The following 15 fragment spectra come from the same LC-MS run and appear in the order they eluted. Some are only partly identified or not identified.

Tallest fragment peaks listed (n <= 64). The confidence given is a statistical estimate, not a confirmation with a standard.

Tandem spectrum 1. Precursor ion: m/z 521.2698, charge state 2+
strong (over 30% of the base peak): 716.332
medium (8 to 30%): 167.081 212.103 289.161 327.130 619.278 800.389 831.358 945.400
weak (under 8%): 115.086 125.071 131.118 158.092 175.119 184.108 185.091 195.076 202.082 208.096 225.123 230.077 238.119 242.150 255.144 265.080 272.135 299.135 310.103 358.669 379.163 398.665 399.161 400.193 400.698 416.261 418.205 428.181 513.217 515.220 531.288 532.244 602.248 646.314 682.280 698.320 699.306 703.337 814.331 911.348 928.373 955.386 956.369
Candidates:
1. LQPGN[+0.9840]DQIR	probable
Ions assigned: 158.092 is y1-NH3; 175.119 is y1; 225.123 is b2-NH3; 242.150 is b2; 400.698 is y7 2+; 416.261 is y3; 531.288 is y4; 646.314 is y5; 703.337 is y6; 800.389 is y7

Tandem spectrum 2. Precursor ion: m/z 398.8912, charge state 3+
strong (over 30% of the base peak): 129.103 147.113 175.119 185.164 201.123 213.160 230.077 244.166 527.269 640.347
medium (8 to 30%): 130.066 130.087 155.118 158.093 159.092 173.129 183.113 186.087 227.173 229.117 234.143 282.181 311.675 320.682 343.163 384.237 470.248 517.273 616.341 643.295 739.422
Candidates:
1. GGDLLVIGTHGR	secure
Ions assigned: 158.093 is y1-NH3; 175.119 is y1; 230.077 is b3; 311.675 is y6-H2O 2+; 320.682 is y6 2+; 343.163 is b4; 470.248 is y4; 527.269 is y5; 640.347 is y6; 739.422 is y7

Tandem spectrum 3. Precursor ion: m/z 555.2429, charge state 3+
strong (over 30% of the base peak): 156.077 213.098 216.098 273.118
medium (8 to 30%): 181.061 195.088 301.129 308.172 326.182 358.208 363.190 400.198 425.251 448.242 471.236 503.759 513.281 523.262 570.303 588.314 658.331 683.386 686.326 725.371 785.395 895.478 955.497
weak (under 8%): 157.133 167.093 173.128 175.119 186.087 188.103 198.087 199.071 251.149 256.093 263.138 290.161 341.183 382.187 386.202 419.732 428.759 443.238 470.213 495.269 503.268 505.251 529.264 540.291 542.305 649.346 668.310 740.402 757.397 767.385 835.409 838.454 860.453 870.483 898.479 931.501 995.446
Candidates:
1. GAMASGGHC[+57.0215]ADVMRPF	uncertain
Ions assigned: 263.138 is y2; 649.346 is y5; 835.409 is y7; 995.446 is y8

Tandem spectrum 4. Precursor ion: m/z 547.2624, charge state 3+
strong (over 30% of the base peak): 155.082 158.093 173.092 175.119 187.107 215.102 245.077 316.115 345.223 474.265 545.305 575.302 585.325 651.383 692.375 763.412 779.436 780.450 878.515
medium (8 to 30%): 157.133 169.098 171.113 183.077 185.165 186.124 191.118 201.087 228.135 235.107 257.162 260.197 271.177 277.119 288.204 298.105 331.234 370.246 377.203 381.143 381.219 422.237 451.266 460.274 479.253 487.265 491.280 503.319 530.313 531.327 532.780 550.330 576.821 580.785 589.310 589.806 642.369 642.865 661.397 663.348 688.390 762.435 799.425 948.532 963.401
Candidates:
1. EADFNDK[+57.0215]AFAEAVR	favoured
Ions assigned: 158.093 is y1-NH3; 173.092 is a2; 175.119 is y1; 183.077 is b2-H2O; 201.087 is b2; 257.162 is y2-NH3; 298.105 is b3-H2O; 316.115 is b3; 345.223 is y3; 474.265 is y4; 545.305 is y5; 580.785 is y10-NH3 2+; 589.310 is y10 2+; 589.806 is y10 2+ isotope; 692.375 is y6; 763.412 is y7; 948.532 is y8

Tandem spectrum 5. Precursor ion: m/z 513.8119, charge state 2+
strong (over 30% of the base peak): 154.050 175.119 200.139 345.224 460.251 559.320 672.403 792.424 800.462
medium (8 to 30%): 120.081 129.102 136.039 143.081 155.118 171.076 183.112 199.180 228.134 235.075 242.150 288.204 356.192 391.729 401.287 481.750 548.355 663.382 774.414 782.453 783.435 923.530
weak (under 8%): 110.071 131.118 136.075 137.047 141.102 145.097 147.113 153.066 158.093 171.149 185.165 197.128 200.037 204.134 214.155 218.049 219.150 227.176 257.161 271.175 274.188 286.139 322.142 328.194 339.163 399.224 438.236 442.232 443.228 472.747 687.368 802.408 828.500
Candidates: unknown

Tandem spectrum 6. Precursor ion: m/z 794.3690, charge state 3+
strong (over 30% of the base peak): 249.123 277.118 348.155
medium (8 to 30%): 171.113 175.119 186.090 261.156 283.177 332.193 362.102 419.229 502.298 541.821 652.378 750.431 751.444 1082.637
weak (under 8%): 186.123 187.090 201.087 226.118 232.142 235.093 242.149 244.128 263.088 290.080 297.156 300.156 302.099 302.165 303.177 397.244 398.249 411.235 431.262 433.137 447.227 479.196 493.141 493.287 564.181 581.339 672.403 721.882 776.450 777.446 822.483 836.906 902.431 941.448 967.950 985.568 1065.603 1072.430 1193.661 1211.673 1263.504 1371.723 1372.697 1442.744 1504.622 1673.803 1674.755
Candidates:
1. FEAVMMDDAC[+57.0215]EPK[+57.0215]QAVAVANK	favoured
Ions assigned: 171.113 is internal-AV; 201.087 is internal-EA; 235.093 is internal-MM-CO; 242.149 is internal-AVA; 244.128 is y2-NH3; 249.123 is a2; 261.156 is y2; 263.088 is internal-MM; 277.118 is b2; 283.177 is internal-PK[+57.0215]; 290.080 is internal-C[+57.0215]E; 300.156 is internal-EAV; 302.099 is internal-DDA; 332.193 is y3; 348.155 is b3; 362.102 is internal-MDD; 411.235 is internal-PK[+57.0215]Q; 419.229 is a4; 431.262 is y4; 433.137 is internal-MDDA; 447.227 is b4; 493.141 is internal-MMDD; 493.287 is y9 2+; 502.298 is y5; 541.821 is y10 2+; 581.339 is internal-PK[+57.0215]QAV; 652.378 is internal-PK[+57.0215]QAVA; 672.403 is y7; 721.882 is y13 2+; 836.906 is y15 2+; 902.431 is y16 2+; 967.950 is y17 2+; 985.568 is y9; 1065.603 is y10-NH3; 1082.637 is y10; 1193.661 is y11-H2O; 1211.673 is y11; 1371.723 is y12; 1442.744 is y13

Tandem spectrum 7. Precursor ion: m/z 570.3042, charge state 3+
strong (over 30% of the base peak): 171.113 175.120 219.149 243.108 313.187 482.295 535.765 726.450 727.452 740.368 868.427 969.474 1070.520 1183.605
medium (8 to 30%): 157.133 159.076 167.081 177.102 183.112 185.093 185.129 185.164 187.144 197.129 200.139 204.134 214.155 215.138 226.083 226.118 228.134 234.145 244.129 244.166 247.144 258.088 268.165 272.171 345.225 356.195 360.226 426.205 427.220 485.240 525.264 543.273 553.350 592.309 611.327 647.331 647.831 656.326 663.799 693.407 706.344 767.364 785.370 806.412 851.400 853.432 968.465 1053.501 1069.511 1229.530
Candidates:
1. GLINQITTQEEHGLR	secure
Ions assigned: 171.113 is b2; 175.120 is y1; 345.225 is y3; 356.195 is internal-INQ; 426.205 is y7-NH3 2+; 485.240 is y8 2+; 535.765 is y9 2+; 592.309 is y10 2+; 611.327 is y5; 647.331 is y11-H2O 2+; 647.831 is y11-H2O 2+ isotope; 740.368 is y6; 851.400 is y7-NH3; 868.427 is y7; 969.474 is y8; 1053.501 is y9-NH3; 1070.520 is y9; 1183.605 is y10

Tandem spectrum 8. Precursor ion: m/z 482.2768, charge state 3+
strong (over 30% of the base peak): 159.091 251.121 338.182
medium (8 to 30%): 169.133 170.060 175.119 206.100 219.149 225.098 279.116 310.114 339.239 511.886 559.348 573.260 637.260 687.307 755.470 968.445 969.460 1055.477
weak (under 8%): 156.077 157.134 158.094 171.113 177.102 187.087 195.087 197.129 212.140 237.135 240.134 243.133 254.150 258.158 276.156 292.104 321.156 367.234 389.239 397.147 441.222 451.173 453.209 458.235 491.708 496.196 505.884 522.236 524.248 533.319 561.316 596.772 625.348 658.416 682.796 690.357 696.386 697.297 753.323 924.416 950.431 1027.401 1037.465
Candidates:
1. GLT[-18.0106]IGHEPVGIIEK	outside chance
2. GLTIGHE[-18.0106]PVGIIEK	outside chance
Positional isomers that this scan does not fully resolve.
Ions assigned for the leading candidate: 171.113 is b2; 254.150 is b3; 276.156 is y2; 339.239 is a4; 367.234 is b4; 389.239 is y3; 533.319 is a6; 559.348 is y5; 561.316 is b6; 658.416 is y6; 690.357 is b7; 755.470 is y7

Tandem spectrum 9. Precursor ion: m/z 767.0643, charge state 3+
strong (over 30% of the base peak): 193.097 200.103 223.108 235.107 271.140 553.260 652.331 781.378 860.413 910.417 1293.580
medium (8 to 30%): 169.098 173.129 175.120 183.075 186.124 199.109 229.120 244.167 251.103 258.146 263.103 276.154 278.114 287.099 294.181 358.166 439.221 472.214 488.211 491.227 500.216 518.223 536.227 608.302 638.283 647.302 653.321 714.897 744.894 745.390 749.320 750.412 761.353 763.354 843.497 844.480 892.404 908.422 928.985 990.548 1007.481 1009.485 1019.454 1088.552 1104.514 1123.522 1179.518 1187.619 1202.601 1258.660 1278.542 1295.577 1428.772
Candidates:
1. AQAATPTTEGLAVDEN[+0.9840]KIIAER	favoured
Ions assigned: 175.120 is y1; 183.075 is b2-NH3; 200.103 is b2; 271.140 is b3; 358.166 is y3-NH3; 714.897 is y13 2+; 844.480 is y7; 910.417 is b10-H2O; 928.985 is y17 2+; 1088.552 is y9; 1187.619 is y10; 1258.660 is y11; 1428.772 is y13

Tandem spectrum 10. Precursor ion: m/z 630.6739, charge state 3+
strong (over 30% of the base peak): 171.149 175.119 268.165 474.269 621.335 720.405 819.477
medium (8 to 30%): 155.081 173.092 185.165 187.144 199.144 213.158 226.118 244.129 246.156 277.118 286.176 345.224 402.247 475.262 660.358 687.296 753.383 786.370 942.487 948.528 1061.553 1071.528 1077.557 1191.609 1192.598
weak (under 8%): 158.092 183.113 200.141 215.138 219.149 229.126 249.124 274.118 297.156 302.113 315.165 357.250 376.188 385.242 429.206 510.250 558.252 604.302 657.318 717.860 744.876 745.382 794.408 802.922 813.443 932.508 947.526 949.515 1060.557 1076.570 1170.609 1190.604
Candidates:
1. ATLVADKNEQ[+0.9840]VVFEVAR	probable
Ions assigned: 155.081 is b2-H2O; 158.092 is y1-NH3; 171.149 is internal-VV-CO; 173.092 is b2; 175.119 is y1; 185.165 is internal-LV-CO; 187.144 is internal-TL-CO; 199.144 is internal-VV; 213.158 is internal-LV; 215.138 is internal-TL; 229.126 is y2-NH3; 244.129 is internal-DK; 246.156 is y2; 249.124 is internal-FE-CO; 268.165 is b3-H2O; 277.118 is internal-FE; 286.176 is b3; 315.165 is internal-ADK; 345.224 is y3; 357.250 is a4; 376.188 is internal-VFE; 385.242 is b4; 429.206 is internal-ADKN; 474.269 is y4; 604.302 is y5-NH3; 621.335 is y5; 660.358 is y11 2+; 717.860 is y12 2+; 720.405 is y6; 744.876 is y13-NH3 2+; 745.382 is y13-NH3 2+ isotope; 753.383 is y13 2+; 794.408 is y14-NH3 2+; 802.922 is y14 2+; 813.443 is b8; 819.477 is y7; 942.487 is b9; 948.528 is y8; 1071.528 is b10; 1077.557 is y9; 1170.609 is b11; 1191.609 is y10

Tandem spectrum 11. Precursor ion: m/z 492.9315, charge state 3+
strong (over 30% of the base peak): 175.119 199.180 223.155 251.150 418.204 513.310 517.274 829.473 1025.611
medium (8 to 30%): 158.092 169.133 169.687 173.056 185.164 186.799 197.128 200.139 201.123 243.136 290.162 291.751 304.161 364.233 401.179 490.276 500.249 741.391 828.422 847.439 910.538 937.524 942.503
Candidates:
1. DGLLHISE[-18.0106]IVNER	uncertain
2. DGLLHIS[-18.0106]EIVNER	outside chance
Positional isomers that this scan does not fully resolve.
Ions assigned for the leading candidate: 158.092 is y1-NH3; 173.056 is b2; 175.119 is y1; 304.161 is y2; 364.233 is internal-LLH; 401.179 is y3-NH3; 418.204 is y3; 500.249 is y4-NH3; 517.274 is y4; 741.391 is y6; 828.422 is y7; 847.439 is b8; 942.503 is b9-H2O

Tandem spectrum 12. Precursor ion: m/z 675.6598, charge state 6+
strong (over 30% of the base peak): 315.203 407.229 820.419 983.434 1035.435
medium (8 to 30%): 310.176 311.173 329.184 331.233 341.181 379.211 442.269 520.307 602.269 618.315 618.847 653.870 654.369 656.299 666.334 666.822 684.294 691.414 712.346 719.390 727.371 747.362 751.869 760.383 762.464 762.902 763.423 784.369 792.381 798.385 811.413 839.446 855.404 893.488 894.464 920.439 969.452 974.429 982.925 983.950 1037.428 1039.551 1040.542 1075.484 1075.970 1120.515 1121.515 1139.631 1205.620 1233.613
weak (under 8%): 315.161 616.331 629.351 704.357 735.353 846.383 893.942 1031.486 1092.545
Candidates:
1. AN[+0.9840]PDKLSYGSSGSGSSMHLSGELFNSMTGLHIQHIPYK	uncertain
2. ANPDKLSYGSSGSGSSMHLSGELFN[+0.9840]SMTGLHIQHIPYK	outside chance
Positional isomers that this scan does not fully resolve.
Ions assigned for the leading candidate: 310.176 is y2; 329.184 is y5 2+; 341.181 is internal-PDK; 379.211 is internal-HIQ; 407.229 is y3; 520.307 is y4; 653.870 is y11 2+; 654.369 is y11 2+ isotope; 704.357 is internal-PDKLSY; 719.390 is y12 2+; 727.371 is b7; 762.902 is y13 2+; 811.413 is y14-NH3 2+; 974.429 is b20-NH3 2+; 982.925 is b20 2+; 983.434 is b20 2+ isotope; 1075.970 is b22 2+; 1121.515 is b11

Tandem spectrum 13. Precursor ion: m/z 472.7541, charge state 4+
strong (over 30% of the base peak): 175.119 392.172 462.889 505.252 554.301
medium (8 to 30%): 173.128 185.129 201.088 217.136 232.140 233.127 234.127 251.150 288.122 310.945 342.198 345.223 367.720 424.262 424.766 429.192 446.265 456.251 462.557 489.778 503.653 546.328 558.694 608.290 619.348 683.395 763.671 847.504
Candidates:
1. LHVQK[+57.0215]ALMEYLLC[+57.0215]GR	favoured
Ions assigned: 175.119 is y1; 185.129 is internal-AL; 232.140 is y2; 251.150 is b2; 367.720 is b6 2+; 392.172 is y3; 424.262 is b7 2+; 489.778 is b8 2+; 505.252 is y4; 554.301 is b9 2+; 847.504 is b7

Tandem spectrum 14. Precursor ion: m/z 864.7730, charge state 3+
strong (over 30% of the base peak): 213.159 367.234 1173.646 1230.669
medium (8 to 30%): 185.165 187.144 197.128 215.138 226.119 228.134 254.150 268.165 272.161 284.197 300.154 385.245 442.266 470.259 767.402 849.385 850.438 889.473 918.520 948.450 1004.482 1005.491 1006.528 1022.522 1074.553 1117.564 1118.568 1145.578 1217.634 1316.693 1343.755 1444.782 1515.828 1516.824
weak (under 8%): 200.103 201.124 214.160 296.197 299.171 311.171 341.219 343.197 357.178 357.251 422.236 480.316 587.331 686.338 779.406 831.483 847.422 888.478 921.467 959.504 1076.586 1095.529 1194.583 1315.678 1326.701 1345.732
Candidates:
1. TLGLNSFNVN[+0.9840]GPQGAVTAATAANFQK	uncertain
2. TLGLNSFNVNGPQ[+0.9840]GAVTAATAANFQK	outside chance
Ions assigned for the leading candidate: 187.144 is a2; 197.128 is b2-H2O; 215.138 is b2; 228.134 is internal-GAV; 254.150 is b3-H2O; 272.161 is b3; 284.197 is internal-LGL; 343.197 is internal-AVTA; 357.251 is a4; 367.234 is b4-H2O; 385.245 is b4; 422.236 is y3; 779.406 is y7; 847.422 is b8; 850.438 is y8; 921.467 is y9; 1005.491 is y10-NH3; 1022.522 is y10; 1095.529 is y22-H2O 2+; 1118.568 is b11

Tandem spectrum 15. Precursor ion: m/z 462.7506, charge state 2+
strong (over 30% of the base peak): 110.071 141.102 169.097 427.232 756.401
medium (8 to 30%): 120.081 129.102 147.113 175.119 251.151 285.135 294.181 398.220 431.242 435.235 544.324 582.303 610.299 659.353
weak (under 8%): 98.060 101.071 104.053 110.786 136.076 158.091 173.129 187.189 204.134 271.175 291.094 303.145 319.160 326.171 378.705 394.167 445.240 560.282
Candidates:
1. APPDLHFK	secure
Ions assigned: 110.071 is imm. H; 120.081 is imm. F; 129.102 is y1-H2O; 141.102 is a2; 147.113 is y1; 169.097 is b2; 251.151 is internal-LH; 285.135 is internal-HF; 294.181 is y2; 326.171 is internal-PDL; 378.705 is y6 2+; 398.220 is internal-LHF; 427.232 is y7 2+; 431.242 is y3; 544.324 is y4; 560.282 is internal-PPDLH; 610.299 is internal-PDLHF; 659.353 is y5; 756.401 is y6

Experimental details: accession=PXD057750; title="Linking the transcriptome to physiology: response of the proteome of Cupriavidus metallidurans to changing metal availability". Taxon: Cupriavidus metallidurans CH34. Sample details: medium: Tris-buffered mineral salt medium with sodium gluconate. Digest: trypsin. Tandem mass spectra were obtained on Orbitrap Exploris 480 by means of HCD fragmentation.